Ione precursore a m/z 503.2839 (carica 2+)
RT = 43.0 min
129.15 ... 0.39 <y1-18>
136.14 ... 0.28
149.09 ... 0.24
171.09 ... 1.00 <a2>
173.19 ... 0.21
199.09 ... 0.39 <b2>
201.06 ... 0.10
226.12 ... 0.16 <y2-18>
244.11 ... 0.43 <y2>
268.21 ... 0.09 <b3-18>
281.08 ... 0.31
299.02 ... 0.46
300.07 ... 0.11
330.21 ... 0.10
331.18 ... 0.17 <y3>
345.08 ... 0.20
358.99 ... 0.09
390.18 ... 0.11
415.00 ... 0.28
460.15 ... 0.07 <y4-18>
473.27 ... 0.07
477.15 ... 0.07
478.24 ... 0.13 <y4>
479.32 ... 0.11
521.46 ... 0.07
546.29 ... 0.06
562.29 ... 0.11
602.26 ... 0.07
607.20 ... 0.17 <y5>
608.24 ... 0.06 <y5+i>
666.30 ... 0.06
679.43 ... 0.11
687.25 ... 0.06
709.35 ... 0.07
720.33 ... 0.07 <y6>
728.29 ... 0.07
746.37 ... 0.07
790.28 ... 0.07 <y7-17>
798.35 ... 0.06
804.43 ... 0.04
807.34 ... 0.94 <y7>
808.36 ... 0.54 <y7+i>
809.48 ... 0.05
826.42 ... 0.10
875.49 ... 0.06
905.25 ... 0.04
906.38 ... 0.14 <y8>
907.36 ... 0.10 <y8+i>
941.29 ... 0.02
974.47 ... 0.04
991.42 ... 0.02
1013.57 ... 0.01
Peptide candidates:
  VVSLEFSPK 0.99
PTMs: none
Chemical formula: C47H76N10O14
Precursor mass error: -1.0 ppm
Matched intensity: 56%
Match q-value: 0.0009

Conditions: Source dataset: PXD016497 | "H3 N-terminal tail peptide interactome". Taxon: Xenopus laevis. Experimental condition: material: egg extract; extract: biotinylated H3.3 N-terminal tail peptide pull-down, streptavidin beads. The digest was prepared with trypsin. For these measurements the instrument was Orbitrap Fusion and fragmentation was done by HCD. MS2 resolution: low (0.5 m/z tolerance).